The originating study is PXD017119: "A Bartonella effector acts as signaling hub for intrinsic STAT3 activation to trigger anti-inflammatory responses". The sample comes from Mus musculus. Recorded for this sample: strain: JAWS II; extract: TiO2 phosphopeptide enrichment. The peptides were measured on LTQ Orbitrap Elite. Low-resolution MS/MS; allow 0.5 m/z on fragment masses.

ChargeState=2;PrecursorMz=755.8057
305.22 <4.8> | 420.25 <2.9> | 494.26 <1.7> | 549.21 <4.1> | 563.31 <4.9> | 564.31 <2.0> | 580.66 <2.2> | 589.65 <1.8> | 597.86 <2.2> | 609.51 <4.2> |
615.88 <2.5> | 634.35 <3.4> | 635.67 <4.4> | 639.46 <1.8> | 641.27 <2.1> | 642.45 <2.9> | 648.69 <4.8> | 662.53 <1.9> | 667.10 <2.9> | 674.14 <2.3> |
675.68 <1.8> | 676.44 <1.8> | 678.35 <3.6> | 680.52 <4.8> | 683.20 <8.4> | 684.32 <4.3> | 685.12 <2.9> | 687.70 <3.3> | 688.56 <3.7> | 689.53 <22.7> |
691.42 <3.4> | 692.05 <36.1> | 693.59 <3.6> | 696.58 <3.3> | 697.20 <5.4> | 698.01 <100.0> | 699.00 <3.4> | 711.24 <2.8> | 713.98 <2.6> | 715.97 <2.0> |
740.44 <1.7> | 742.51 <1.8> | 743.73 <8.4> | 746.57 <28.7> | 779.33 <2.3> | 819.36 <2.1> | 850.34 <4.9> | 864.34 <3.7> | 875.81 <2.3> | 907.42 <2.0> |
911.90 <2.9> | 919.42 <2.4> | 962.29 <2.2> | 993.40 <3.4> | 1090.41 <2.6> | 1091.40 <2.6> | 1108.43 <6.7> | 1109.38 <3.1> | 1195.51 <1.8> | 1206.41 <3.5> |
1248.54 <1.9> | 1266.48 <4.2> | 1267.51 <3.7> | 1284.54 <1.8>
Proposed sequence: RSYSS[Phospho]ATEEDSAK, 85% / RSYS[Phospho]SATEEDSAK, 5% / RS[Phospho]YSSATEEDSAK, 5%
These differ only in where the modification sits.
Chemical formula: C57H92N17O29P | Monoisotopic mass: 1509.5984 Da | Precursor error: -1.1 ppm | Intensity explained: 27% | Residues the ladder does not order: R1-S4, S11-A12
Ions assigned (best match): 305.22 is y3; 420.25 is y4; 549.21 is y5; 678.35 is y6; 779.33 is y7; 850.34 is y8; 494.26 is b4; 962.29 is b8; 1091.40 is b9; 1206.41 is b10; 683.20 is b12^2; 919.42 is y9-H3PO4; 563.31 is b5-H3PO4; 864.34 is b8-H3PO4; 993.40 is b9-H3PO4; 1108.43 is b10-H3PO4; 1195.51 is b11-H3PO4; 1266.48 is b12-H3PO4; 746.57 is prec-H2O^2; 564.31 is b5-H3PO4 iso1; 1109.38 is b10-H3PO4 iso1